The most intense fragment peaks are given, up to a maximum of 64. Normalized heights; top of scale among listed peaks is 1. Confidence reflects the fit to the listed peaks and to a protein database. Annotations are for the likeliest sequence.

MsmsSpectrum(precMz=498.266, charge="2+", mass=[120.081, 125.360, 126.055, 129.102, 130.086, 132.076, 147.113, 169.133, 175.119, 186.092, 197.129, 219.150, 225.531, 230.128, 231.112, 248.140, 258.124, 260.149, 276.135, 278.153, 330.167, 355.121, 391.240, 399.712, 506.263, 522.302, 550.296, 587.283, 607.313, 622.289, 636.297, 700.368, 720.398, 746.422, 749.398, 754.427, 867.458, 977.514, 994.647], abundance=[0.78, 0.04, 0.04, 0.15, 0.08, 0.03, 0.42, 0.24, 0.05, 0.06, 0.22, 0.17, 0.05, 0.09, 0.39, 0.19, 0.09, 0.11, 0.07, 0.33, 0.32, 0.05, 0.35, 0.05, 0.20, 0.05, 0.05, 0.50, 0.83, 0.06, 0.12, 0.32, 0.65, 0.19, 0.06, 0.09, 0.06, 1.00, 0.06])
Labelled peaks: 147.11 = y_1, 278.15 = y_2, 391.24 = y_3, 506.26 = y_4, 607.31 = y_5, 720.40 = y_6, 867.46 = y_7, 276.14 = b_2, 129.10 = y_1-H2O, 130.09 = y_1-NH3, 258.12 = b_2-H2O, 587.28 = b_5-H2O, 700.37 = b_6-H2O, 248.14 = a_2, 330.17 = int(LTD), 120.08 = F immonium
Leading candidate: QFLTDLMK
Confidence: high
Modifications: none
Molecular formula: C45H74N10O13S
Monoisotopic mass: 994.5158 Da
Matched intensity: 62%
Bond coverage: 7 of 7

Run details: The study's record names Spodoptera frugiperda and Trichoplusia ni. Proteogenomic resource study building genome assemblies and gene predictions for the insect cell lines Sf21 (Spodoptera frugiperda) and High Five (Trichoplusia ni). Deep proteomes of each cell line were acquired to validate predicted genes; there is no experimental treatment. Recorded for this sample: strain: High Five; material: cells; extract: tryptic peptides, high pH reversed-phase prefractionated; method: MaxQuant Andromeda peak list, HCD FTMS. Enzyme used for proteolysis: trypsin. Fragment m/z values are singly charged equivalents where a charge could be assigned, and as recorded otherwise.